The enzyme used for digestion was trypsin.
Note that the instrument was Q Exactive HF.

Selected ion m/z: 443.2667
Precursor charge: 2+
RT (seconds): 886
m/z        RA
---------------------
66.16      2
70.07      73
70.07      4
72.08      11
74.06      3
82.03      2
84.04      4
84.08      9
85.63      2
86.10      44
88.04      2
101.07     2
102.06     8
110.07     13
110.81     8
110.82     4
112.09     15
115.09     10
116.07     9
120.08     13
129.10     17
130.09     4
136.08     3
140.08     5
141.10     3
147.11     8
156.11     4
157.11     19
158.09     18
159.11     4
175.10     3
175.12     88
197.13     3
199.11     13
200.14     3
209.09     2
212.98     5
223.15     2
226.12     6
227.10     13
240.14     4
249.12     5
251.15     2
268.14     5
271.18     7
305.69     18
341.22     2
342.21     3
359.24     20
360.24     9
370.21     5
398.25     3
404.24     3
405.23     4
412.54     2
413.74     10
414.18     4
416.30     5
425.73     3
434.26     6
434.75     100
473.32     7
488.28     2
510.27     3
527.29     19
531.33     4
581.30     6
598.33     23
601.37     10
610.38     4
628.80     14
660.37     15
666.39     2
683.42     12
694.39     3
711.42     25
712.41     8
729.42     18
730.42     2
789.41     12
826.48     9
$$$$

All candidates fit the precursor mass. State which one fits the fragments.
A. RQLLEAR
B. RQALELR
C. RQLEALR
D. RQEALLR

C, that is, RQLEALR. b and y ions that find a matching peak: 6 for A, 5 for B, 9 for C and 5 for D.

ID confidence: very strong, 99%
Fragment assignments:
  175.12 y(1)
  359.24 y(3)
  488.28 y(4)
  601.37 y(5)
  729.42 y(6)
  398.25 b(3)
  527.29 b(4)
  598.33 b(5)
  711.42 b(6)
  157.11 y(1)-H2O
  158.09 y(1)-NH3
  271.18 y(2)-NH3
  342.21 y(3)-NH3
  712.41 y(6)-NH3
  268.14 b(2)-NH3
  510.27 b(4)-NH3
  581.30 b(5)-NH3
  694.39 b(6)-NH3
  683.42 a(6)
  434.26 parent-H2O++
  434.75 parent-NH3++
  84.04 imm(E-H2O)
  86.10 imm(L/I)
  101.07 imm(Q)
  102.06 imm(E)
  112.09 imm(R-NH3)